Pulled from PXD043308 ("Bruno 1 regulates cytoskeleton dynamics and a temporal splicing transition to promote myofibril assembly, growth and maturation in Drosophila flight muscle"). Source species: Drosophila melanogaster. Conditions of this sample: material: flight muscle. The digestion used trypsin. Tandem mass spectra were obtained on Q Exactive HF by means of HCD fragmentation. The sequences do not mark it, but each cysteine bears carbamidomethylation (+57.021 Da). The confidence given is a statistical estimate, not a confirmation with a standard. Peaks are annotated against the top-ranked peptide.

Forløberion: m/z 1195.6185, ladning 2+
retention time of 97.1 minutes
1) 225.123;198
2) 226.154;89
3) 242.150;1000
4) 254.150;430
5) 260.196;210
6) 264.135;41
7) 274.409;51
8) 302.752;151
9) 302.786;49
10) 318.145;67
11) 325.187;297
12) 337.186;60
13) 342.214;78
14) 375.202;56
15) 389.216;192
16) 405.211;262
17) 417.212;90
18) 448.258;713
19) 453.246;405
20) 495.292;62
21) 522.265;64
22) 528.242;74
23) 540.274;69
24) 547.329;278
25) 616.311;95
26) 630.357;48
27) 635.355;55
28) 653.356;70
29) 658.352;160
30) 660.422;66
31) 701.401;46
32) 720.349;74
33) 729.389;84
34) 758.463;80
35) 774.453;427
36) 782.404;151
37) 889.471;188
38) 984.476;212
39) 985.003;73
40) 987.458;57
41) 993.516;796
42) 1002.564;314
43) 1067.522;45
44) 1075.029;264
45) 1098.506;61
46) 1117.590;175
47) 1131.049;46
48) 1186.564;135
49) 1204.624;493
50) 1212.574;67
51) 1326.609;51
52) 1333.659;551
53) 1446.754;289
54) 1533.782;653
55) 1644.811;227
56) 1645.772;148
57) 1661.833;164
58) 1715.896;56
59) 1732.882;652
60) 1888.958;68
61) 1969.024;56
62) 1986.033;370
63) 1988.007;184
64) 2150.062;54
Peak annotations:
* 260.196 = y2
* 448.258 = y4
* 547.329 = y5
* 660.422 = y6
* 774.453 = y7
* 889.471 = y8
* 1002.564 = y9
* 1117.590 = y10
* 1204.624 = y11
* 1333.659 = y12
* 1446.754 = y13
* 1533.782 = y14
* 1661.833 = y15
* 1732.882 = y16
* 1888.958 = y18
* 1986.033 = y19
* 993.516 = y19²⁺
* 1075.029 = y20²⁺
* 242.150 = b2
* 405.211 = b3
* 658.352 = b6
* 729.389 = b7
* 1644.811 = y15-NH3
* 1969.024 = y19-NH3
* 985.003 = y19-NH3²⁺
* 225.123 = b2-NH3
* 630.357 = a6
* 701.401 = a7
* 254.150 = int. PGV
* 318.145 = int. YPG
* 325.187 = int. PGVA
* 417.212 = int. YPGV
* 453.246 = int. PGVAQ
* 540.274 = int. PGVAQS
Suggested sequence: IQYPGVAQSIESDIDNLVGMLK (confidence 99%)
Modifications: none
Formula: C105H172N26O35S
Monoisotopic mass: 2389.2199 Da
Precursor mass error: +1.1 ppm
Intensity explained: 80%
Bonds covered: 17 of 21
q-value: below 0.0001
Precursor neutral mass: 2389.222 Da
Residues whose order the peaks leave open: I1-Q2, G5-V6, G19-M20, L21-K22